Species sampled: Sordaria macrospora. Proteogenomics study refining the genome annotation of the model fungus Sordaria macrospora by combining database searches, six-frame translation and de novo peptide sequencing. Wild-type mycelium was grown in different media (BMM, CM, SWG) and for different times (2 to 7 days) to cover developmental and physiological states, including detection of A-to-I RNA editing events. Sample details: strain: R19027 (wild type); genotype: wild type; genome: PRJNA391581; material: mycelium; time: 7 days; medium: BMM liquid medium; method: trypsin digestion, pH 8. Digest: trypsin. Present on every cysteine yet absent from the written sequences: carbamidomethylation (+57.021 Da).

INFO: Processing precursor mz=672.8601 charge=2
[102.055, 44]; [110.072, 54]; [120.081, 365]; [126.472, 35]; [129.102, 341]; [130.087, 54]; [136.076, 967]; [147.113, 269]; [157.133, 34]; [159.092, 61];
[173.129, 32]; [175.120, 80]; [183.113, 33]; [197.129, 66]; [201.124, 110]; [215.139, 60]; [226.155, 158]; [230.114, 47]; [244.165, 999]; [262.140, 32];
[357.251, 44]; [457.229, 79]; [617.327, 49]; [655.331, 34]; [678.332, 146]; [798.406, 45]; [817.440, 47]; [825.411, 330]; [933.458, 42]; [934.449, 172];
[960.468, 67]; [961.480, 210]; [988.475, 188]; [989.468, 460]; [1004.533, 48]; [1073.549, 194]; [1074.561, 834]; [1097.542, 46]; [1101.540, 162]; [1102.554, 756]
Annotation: y1 +K (147.11), y2 +P (244.17), y3 +L (357.25), b6 (678.33), b7 +F (825.41), b8 +Y (988.48), b9 +L (1101.54), y1-H2O (129.10), y1-NH3 (130.09), y2-H2O (226.16), a8 (960.47), a9 (1073.55), F immonium (120.08), Y immonium (136.08)
Best hit: RGFGPYFYLPK - 99%
Modified residues: none | Chemical formula: C68H93N15O14 | Mass error: +2.2 ppm | Explained intensity: 55% | Bonds covered: 5 of 10 | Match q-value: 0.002 | Protein: Malate synthase (SMACR_05223, A0A8S8ZTF3) | Protein's organism: Sordaria macrospora